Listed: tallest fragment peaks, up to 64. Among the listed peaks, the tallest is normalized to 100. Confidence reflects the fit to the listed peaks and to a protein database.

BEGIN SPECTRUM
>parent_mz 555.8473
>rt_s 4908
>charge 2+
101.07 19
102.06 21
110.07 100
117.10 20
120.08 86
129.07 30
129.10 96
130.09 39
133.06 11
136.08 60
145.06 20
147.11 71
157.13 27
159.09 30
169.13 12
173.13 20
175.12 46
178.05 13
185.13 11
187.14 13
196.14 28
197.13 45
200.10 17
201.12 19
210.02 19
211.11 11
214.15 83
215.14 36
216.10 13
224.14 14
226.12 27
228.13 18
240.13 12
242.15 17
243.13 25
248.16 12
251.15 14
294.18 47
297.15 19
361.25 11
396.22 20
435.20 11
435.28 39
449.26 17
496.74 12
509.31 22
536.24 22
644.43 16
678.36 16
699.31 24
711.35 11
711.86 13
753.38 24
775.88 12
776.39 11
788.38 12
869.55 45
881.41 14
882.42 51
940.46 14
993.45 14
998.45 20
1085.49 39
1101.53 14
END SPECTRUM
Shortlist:
1. QIPQAVLLTK (very strong)
Molecular formula: C51H91N13O14; Error: -0.7 ppm; Explained intensity: 31%; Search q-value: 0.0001
Assignments: 101.07 [a1], 129.10 [y1-H2O], 130.09 [y1-NH3], 147.11 [y1], 214.15 [a2], 224.14 [b2-H2O], 242.15 [b2], 248.16 [y2], 297.15 [int(PQA)], 361.25 [y3], 396.22 [int(PQAV)], 435.28 [y8++], 449.26 [b4-H2O], 509.31 [int(PQAVL)], 644.43 [y6], 869.55 [y8]

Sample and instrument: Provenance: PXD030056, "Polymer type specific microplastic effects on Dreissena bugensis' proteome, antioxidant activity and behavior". Sample species: Dreissena rostriformis bugensis. The sample: material: digestive gland. The digesting enzyme was trypsin. MS used: Q Exactive HF-X.